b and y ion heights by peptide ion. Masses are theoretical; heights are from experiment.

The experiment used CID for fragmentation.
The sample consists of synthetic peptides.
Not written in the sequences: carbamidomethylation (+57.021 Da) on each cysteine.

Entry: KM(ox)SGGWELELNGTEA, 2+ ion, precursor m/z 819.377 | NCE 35
276.138 2 b2
320.145 4 y3
377.167 6 y4
453.213 9 b8++
477.213 4 b5
491.210 17 y5
604.294 28 y6
631.298 6 b11++
659.808 9 b12++
663.292 21 b6
710.332 30 b13++
733.336 32 y7
774.854 100 b14++
792.334 43 b7
846.420 15 y8
905.419 55 b8
975.463 11 y9
1034.461 64 b9
1147.545 57 b10
1161.542 4 y10
1261.588 38 b11
1275.585 2 y12
1318.610 9 b12
1362.617 6 y13
1419.657 15 b13

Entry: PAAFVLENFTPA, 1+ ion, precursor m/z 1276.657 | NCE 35
387.203 1 b4
486.271 4 b5
599.355 7 b6
728.398 15 b7
842.441 11 b8
890.462 1 y8
989.509 35 b9
1037.530 1 y9
1090.557 100 b10
1187.609 3 b11

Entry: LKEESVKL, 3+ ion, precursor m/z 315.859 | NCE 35
132.102 2 y1
223.652 4 y4++
242.186 3 b2
250.639 5 b4++
260.197 7 y2
294.155 5 b5++
343.690 2 b6++
352.695 3 y6++
359.265 10 y3
407.737 16 b7++
416.742 100 y7++
446.297 9 y4
500.271 1 b4

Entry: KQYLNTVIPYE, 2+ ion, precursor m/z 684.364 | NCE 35
311.124 7 y2
408.177 90 y3
521.261 16 y4
529.306 2 b9++
533.308 2 b4
610.837 7 b10++
620.329 1 y5
647.351 2 b5
721.377 2 y6
835.420 1 y7
847.467 17 b7
960.551 100 b8
1220.667 2 b10

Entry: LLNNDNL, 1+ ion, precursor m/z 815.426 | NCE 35
341.218 7 b3
361.172 3 y3
455.261 19 b4
475.215 10 y4
570.288 82 b5
589.258 74 y5
684.331 100 b6
702.342 24 y6

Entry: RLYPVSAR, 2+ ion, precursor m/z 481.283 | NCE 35
175.119 76 y1
246.156 9 y2
265.658 7 b4++
270.192 14 b2
315.192 5 b5++
333.188 11 y3
346.690 7 y6++
358.708 49 b6++
394.227 2 b7++
403.232 5 y7++
432.257 13 y4
433.256 70 b3
529.309 86 y5
530.309 28 b4
629.377 90 b5
692.373 87 y6
716.409 60 b6
787.446 82 b7
805.457 100 y7

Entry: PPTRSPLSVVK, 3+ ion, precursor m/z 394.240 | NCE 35
147.113 4 y1
246.181 1 y2
270.150 2 b5++
375.219 3 b7++
418.735 3 b8++
432.282 2 y4
468.269 11 b9++
493.803 4 y9++
517.803 10 b10++
542.330 100 y10++
642.419 1 y6
935.531 3 b9

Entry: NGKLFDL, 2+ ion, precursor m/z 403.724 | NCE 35
132.102 29 y1
172.072 5 b2
247.129 48 y2
300.167 6 b3
338.177 18 b6++
346.703 1 y6++
394.197 100 y3
413.251 10 b4
507.281 15 y4
560.319 41 b5
635.376 13 y5
675.346 78 b6
692.398 21 y6

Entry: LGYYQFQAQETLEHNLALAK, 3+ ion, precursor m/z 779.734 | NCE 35
331.234 2 y3
334.176 9 b3
383.732 3 y7++
402.271 1 y4
497.239 4 b4
504.795 1 y9++
515.355 1 y5
555.319 4 y10++
619.841 2 y11++
625.298 8 b5
629.398 3 y6
683.870 5 y12++
719.388 21 y13++
766.457 7 y7
772.366 2 b6
783.418 2 y14++
856.952 100 y15++
895.500 5 y8
900.425 2 b7
920.981 67 y16++
971.462 1 b8
1002.513 92 y17++
1003.984 40 b17++
1008.584 3 y9
1060.526 2 b18++
1084.045 18 y18++
1109.631 2 y10
1112.555 26 y19++
1238.674 1 y11

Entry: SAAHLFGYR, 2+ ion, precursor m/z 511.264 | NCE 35
159.076 4 b2
175.119 14 y1
230.114 4 b3
271.640 4 y4++
314.166 1 b6++
338.182 4 y2
367.172 30 b4
395.204 32 y3
396.711 100 y6++
424.208 2 b8++
432.230 87 y7++
467.748 12 y8++
480.257 68 b5
542.272 95 y4
627.325 16 b6
655.356 84 y5
684.346 4 b7
792.415 22 y6
847.410 10 b8
863.452 10 y7